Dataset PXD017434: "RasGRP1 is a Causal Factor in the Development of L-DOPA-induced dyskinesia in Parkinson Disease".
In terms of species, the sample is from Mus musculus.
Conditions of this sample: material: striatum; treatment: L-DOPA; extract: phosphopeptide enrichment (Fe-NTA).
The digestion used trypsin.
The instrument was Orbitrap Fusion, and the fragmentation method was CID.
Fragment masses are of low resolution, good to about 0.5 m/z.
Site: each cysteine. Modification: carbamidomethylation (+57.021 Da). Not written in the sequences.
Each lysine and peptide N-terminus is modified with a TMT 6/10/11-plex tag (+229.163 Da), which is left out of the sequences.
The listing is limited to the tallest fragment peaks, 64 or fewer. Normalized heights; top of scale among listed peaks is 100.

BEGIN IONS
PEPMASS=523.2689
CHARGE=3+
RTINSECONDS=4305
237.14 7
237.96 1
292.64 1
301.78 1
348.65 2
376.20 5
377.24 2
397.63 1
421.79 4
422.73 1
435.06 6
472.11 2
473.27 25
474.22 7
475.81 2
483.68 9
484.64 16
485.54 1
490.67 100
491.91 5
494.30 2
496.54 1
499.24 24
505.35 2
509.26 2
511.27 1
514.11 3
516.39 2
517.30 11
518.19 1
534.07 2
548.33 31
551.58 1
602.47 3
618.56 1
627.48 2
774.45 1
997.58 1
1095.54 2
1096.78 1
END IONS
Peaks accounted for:
- 237.14: y2 2+
- 348.65: b4-H3PO4 2+
- 376.20: y1
- 435.06: b6-H3PO4 2+
- 473.27: y2
- 474.22: y2 iso1
- 483.68: b6 2+
- 490.67: precursor-H3PO4 3+
- 499.24: b7-H3PO4 2+
- 514.11: b2
- 517.30: precursor-H2O 3+
- 548.33: b7 2+
- 602.47: y3
- 627.48: b3
- 774.45: y5
- 997.58: b7-H3PO4
Leading candidate: HFIS[Phospho]GDEPK (confidence 99%)
Modifications: phosphorylation on S4
Monoisotopic mass: 1566.7849 Da
Error: -0.0 ppm
Bond coverage: 6 of 8
From protein: 2',3'-cyclic-nucleotide 3'-phosphodiesterase (Cnp, P16330)
Position in protein: 224-232
Neutral mass: 1566.785 Da
Stretches of unproven order: H1-F2, G5-D6